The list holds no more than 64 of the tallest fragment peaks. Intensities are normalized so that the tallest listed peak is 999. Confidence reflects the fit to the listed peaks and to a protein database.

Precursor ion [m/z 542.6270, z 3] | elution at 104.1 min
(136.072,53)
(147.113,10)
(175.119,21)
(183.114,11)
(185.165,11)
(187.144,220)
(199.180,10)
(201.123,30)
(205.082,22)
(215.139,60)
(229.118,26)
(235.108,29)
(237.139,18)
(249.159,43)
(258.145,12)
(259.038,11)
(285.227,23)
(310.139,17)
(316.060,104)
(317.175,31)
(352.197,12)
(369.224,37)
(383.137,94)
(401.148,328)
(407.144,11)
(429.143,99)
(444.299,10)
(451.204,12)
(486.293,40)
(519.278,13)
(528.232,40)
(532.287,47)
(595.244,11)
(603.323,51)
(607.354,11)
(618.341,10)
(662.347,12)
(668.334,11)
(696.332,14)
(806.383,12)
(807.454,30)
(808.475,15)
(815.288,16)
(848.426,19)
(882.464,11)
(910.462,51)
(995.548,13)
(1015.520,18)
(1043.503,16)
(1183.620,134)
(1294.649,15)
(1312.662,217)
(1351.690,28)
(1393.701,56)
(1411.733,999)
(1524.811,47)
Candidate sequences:
- TIVEFLGQIAYPPR and a sodium ion in place of a proton (+21.982 Da), position not fixed by the fragments 0.90
From protein: Cytosol aminopeptidase (g.22071, A0A1B6F9Z0)
Precursor neutral mass: 1624.859 Da
What each peak is: [(175.12, "y1"), (187.14, "a2"), (215.14, "b2"), (235.11, "internal-AY"), (352.20, "y3-NH3"), (369.22, "y3"), (532.29, "y4"), (603.32, "y5"), (882.46, "a8"), (910.46, "b8"), (1294.65, "y11-H2O"), (1312.66, "y11"), (1411.73, "y12"), (1524.81, "y13")]

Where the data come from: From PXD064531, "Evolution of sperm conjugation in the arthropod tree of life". Recorded for this sample: organism: Cuerna striata; material: spermatostyles (pooled from several males); extract: SDS-PAGE gel slice, in-gel tryptic digest; fraction: gel slice 4. Protease used: trypsin. Data were collected on Orbitrap Fusion Lumos.